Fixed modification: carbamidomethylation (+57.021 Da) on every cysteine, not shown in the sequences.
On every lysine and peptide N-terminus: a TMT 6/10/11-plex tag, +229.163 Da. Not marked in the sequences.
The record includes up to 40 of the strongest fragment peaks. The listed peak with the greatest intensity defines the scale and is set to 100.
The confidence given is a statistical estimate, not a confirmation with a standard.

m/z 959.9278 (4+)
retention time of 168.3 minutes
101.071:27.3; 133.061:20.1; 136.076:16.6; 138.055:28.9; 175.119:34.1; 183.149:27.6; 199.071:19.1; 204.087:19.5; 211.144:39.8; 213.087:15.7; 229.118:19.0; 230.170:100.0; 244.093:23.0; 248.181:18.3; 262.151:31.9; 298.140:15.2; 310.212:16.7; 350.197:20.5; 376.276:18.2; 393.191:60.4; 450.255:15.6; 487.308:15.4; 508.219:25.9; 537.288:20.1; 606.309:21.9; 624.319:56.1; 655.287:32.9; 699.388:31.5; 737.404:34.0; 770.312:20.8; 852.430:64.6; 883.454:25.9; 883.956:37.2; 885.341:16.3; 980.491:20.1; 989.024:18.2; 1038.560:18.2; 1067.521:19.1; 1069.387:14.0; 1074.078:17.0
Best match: GYSSLDQSPDEKPLVALDT(ph)DS(ph)DDDFDMSR [probable, 90%]; alternatively GYSSLDQS(ph)PDEKPLVALDTDS(ph)DDDFDMSR [unlikely, 5%]
The doubt is over which residue is modified.
Monoisotopic mass: 3835.6466 Da
Precursor error: +9.2 ppm
Matched intensity: 81%
Bond coverage: 15 of 28
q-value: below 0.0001
Species: Mus musculus
Observed mass: 3835.682 Da
Interpreted peaks (best match):
230.170 tag ion
852.430 b6
393.191 y3
624.319 b4
211.144 internal PL
883.956 b12²⁺ 13C
175.119 y1
737.404 b5
655.287 y5
262.151 y2
699.388 internal PDEK
183.149 internal PL-CO
101.071 imm. Q
883.454 b12²⁺
508.219 y4
244.093 internal DQ
606.309 b4-H2O
770.312 y6
537.288 b3
980.491 b7
1067.521 b8
229.118 internal LD
310.212 internal PLV
136.076 imm. Y
885.341 y7
213.087 internal PD
450.255 b2
487.308 internal EK
1069.387 y9-H3PO4

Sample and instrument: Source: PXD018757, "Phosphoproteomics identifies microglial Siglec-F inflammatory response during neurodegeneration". Organism(s): Mus musculus. The protease here was trypsin. Fragmentation: HCD.